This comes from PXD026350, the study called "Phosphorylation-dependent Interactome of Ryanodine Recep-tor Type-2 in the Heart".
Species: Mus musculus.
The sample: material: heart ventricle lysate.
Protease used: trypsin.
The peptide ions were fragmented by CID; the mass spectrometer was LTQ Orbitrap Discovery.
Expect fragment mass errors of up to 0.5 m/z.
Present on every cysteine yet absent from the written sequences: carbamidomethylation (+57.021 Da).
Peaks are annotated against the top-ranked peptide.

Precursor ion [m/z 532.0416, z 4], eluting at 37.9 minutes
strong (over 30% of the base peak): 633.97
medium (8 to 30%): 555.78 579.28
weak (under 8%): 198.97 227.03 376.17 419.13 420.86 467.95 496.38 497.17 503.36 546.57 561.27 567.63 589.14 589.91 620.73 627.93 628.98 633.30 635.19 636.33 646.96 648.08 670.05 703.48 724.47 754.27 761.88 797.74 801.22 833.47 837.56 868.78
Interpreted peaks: 837.56 y7, 419.13 y7++, 646.96 y12++, 754.27 y14++, 555.78 y16+++, 579.28 y17+++, 633.97 y18+++, 227.03 b2
Best match: LIYAASTLDSGVPKRFSGSR
Estimated confidence: 0.99
Monoisotopic mass: 2124.1328 Da; Precursor error: +2.1 ppm; Matched intensity: 74%; Bonds covered: 6 of 19; Observed mass: 2124.137 Da